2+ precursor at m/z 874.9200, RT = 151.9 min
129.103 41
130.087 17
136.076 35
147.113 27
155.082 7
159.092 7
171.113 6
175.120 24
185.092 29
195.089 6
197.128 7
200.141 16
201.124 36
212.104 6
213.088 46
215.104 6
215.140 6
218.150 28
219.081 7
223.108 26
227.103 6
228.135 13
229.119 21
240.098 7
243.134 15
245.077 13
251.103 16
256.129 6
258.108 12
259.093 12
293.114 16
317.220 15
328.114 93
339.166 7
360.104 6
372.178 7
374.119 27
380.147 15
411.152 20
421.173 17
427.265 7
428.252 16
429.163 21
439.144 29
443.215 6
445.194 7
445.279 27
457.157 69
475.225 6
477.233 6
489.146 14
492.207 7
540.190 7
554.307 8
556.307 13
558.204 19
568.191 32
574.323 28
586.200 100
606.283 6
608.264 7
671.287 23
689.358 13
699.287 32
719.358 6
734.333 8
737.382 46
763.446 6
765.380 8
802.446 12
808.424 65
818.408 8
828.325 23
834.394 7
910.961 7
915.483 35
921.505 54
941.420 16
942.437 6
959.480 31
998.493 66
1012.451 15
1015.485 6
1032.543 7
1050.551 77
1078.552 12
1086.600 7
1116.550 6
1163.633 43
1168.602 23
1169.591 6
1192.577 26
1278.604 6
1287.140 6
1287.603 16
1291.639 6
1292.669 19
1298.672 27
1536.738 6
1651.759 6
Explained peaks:
m/z 147.113: y1 +K
m/z 218.150: y2 +A
m/z 317.220: y3 +V
m/z 445.279: y4 +Q
m/z 574.323: y5 +E
m/z 737.382: y6 +Y
m/z 808.424: y7 +A
m/z 921.505: y8 +L
m/z 1050.551: y9 +E
m/z 1163.633: y10 +I
m/z 1292.669: y11 +E
m/z 1536.738: y13 +DE
m/z 1651.759: y14 +D
m/z 213.088: b2 +PD
m/z 328.114: b3 +D
m/z 457.157: b4 +E
m/z 586.200: b5 +E
m/z 699.287: b6 +I
m/z 828.325: b7 +E
m/z 941.420: b8 +L
m/z 1012.451: b9 +A
m/z 129.103: y1-H2O
m/z 130.087: y1-NH3
m/z 200.141: y2-H2O
m/z 201.124: y2-NH3
m/z 427.265: y4-H2O
m/z 428.252: y4-NH3
m/z 556.307: y5-H2O
m/z 1032.543: y9-H2O
m/z 439.144: b4-H2O
m/z 568.191: b5-H2O
m/z 185.092: a2
m/z 429.163: a4
m/z 558.204: a5
m/z 671.287: a6
m/z 171.113: int. VA
m/z 215.140: int. EI-CO
m/z 228.135: int. QV
m/z 240.098: int. EQ-H2O
m/z 243.134: int. EI
m/z 245.077: int. DE
m/z 258.108: int. EQ
m/z 259.093: int. EE
m/z 293.114: int. YE
m/z 360.104: int. DDE
m/z 372.178: int. EEI
m/z 374.119: int. DEE
m/z 421.173: int. YEQ
m/z 477.233: int. ELAY
m/z 489.146: int. DDEE
m/z 492.207: int. AYEQ
m/z 136.076: Imm-Y
Candidate: PDDEEIELAYEQVAK - 99%
PTMs: none
Mass error: +5.8 ppm
Explained intensity: 70%
Bond coverage: 14 of 14
Protein match: Chloride intracellular channel protein 1 (CLIC1, O00299)
Location: 224-238
Species: Homo sapiens
Neutral mass: 1747.825 Da
Order not shown by the fragments: none

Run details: Source species: Homo sapiens. Experimental condition: material: colon mucosa biopsy (sigmoid); clinical group: healthy control; method: nanoLC C18, Q Exactive Plus, positive DDA, label-free. Fragmentation: HCD.